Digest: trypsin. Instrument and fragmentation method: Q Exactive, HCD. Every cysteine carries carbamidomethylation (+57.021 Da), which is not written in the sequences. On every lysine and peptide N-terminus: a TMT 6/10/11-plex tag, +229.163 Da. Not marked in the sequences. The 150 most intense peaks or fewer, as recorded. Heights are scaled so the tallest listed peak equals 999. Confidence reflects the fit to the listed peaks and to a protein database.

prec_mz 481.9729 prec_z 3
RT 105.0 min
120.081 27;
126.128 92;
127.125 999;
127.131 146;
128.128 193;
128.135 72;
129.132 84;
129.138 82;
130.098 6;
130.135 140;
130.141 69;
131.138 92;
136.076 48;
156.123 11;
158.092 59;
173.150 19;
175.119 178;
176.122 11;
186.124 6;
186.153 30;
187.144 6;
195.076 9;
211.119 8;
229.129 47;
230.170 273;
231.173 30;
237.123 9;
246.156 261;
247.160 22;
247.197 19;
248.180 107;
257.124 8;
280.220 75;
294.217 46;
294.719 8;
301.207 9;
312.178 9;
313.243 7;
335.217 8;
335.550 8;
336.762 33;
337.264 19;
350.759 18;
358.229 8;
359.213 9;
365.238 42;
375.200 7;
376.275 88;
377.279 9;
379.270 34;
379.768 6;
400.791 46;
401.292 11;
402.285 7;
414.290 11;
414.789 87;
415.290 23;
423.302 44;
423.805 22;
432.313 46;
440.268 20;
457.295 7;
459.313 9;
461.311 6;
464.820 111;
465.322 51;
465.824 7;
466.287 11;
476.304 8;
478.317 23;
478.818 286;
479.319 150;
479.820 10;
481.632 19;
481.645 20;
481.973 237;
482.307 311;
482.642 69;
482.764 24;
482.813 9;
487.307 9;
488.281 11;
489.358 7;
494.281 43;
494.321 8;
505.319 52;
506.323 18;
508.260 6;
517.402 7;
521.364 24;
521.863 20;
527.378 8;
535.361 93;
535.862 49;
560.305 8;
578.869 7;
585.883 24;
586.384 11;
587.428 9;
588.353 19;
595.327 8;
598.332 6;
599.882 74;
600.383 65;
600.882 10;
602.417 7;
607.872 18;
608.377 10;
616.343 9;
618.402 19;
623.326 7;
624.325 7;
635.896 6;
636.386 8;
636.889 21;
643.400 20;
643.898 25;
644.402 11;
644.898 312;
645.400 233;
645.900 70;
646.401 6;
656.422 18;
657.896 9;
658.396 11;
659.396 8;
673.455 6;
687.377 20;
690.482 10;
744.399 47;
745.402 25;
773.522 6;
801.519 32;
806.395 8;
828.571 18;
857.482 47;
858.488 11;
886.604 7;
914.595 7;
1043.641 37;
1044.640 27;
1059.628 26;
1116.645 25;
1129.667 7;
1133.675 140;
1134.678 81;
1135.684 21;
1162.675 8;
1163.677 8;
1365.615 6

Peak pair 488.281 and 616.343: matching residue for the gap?
Difference 128.062, in line with glutamine (Q) (residue mass 128.059).

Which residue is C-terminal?
Arginine, i.e. R.

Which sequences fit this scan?
KLGAQLEAR
Confidence: 99%

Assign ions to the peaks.
126.128 [reporter], 127.125 [reporter], 127.131 [reporter], 128.128 [reporter], 128.135 [reporter], 129.132 [reporter], 129.138 [reporter], 130.135 [reporter], 130.141 [reporter], 131.138 [reporter], 158.092 [y1-NH3], 175.119 [y1], 176.122 [y1 M+1], 229.129 [y2-NH3], 230.170 [whole tag], 231.173 [whole tag M+1], 246.156 [y2], 247.160 [y2 M+1], 257.124 [int. GAQ], 294.217 [b1++], 294.719 [b1++ M+1], 350.759 [b2++], 375.200 [y3], 379.270 [b3++], 414.789 [b4++], 415.290 [b4++ M+1], 478.818 [b5++], 479.319 [b5++ M+1], 479.820 [b5++ M+2], 481.973 [precursor+++], 482.307 [precursor+++ M+1], 482.642 [precursor+++ M+2], 488.281 [y4], 535.361 [b6++], 535.862 [b6++ M+1], 587.428 [b1], 598.332 [y5-H2O], 599.882 [b7++], 600.383 [b7++ M+1], 600.882 [b7++ M+2], 616.343 [y5], 687.377 [y6], 744.399 [y7], 745.402 [y7 M+1], 828.571 [b4], 857.482 [y8], 858.488 [y8 M+1]

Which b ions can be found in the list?
b1, b2, b3, b4, b5, b6 and b7.

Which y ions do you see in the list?
y1, y2, y3, y4, y5, y6, y7 and y8.

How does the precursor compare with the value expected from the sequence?
Using the theoretical m/z of 481.9731, one obtains an error of -0.4 ppm.

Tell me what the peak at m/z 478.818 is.
The peak at m/z 478.818 is the ion b5++, which here means the first 5 residues (KLGAQ), charge 2+.